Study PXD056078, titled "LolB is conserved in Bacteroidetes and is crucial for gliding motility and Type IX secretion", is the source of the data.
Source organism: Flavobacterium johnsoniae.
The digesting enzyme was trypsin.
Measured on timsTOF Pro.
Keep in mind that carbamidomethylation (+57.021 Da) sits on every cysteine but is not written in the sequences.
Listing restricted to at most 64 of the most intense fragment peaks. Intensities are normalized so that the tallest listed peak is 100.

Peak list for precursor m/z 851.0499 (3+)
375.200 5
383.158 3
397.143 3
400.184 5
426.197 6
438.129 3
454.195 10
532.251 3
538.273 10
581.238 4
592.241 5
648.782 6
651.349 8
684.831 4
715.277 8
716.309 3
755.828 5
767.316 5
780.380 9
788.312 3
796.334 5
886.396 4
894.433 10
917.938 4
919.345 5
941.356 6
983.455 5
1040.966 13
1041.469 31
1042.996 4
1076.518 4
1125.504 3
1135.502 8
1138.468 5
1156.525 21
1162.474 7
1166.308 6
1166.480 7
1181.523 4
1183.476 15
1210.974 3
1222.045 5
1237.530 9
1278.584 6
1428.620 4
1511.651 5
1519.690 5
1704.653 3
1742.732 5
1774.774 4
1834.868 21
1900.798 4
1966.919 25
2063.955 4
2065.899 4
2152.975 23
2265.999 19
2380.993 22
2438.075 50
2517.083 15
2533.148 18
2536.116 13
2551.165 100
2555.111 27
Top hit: LGDNADMAMIELVDFNELYNGGK with a sodium ion in place of a proton (+21.982 Da); the site is not settled
Conf.: 90%
Could also be: nothing close
Source protein: Large ribosomal subunit protein bL17 (rplQ, A5FN14) | Neutral mass: 2550.128 Da
Annotation: y4 at 375.200; y6 at 651.349; y7 at 780.380; y8 at 894.433; y10 at 1156.525; y12²⁺ at 684.831; y13 at 1519.690; y16 at 1834.868; y16²⁺ at 917.938; y17²⁺ at 983.455; y18²⁺ at 1040.966; y20 at 2265.999; y21 at 2380.993; y22 at 2438.075; b4 at 400.184; b8 at 788.312; b11 at 1183.476; b17 at 1900.798; b4-NH3 at 383.158; b5-NH3 at 454.195; y18²⁺ M+1 at 1041.469